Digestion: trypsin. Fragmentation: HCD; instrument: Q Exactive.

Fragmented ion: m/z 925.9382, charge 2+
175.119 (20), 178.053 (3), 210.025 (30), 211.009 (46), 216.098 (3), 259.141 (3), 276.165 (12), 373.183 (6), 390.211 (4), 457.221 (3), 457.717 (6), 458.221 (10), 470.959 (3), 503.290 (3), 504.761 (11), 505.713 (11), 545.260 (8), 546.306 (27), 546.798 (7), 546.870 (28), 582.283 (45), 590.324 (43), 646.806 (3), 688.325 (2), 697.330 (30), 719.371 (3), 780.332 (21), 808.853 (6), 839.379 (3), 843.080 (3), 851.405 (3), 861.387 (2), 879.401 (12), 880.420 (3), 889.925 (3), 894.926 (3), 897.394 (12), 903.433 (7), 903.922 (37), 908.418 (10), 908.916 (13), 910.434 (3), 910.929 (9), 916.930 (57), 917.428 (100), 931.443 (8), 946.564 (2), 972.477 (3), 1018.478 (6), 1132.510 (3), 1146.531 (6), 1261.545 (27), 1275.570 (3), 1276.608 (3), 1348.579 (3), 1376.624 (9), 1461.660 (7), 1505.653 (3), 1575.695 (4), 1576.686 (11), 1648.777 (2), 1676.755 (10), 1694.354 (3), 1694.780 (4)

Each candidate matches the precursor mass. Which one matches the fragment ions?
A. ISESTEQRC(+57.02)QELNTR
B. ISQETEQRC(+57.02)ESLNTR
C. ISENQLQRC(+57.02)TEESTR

B: ISQETEQRC(+57.02)ESLNTR. Matched fragment ions of the b and y series: 9 for A, 19 for B and 4 for C.

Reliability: 99%
Labelled peaks: 175.119 -> y1, 216.098 -> int(SQ), 259.141 -> y2-NH3, 276.165 -> y2, 373.183 -> y3-NH3, 390.211 -> y3, 458.221 -> b4, 503.290 -> y4, 582.283 -> y9(2+), 590.324 -> y5, 646.806 -> y10(2+), 688.325 -> b6, 697.330 -> y11(2+), 719.371 -> y6, 861.387 -> y7-H2O, 879.401 -> y7, 916.930 -> prec-H2O(2+), 917.428 -> prec-NH3(2+), 972.477 -> b8, 1018.478 -> y8-NH3, 1132.510 -> b9, 1146.531 -> y9-NH3, 1261.545 -> b10, 1275.570 -> y10-NH3, 1348.579 -> b11, 1376.624 -> y11-NH3, 1461.660 -> b12, 1505.653 -> y12-NH3, 1575.695 -> b13, 1676.755 -> b14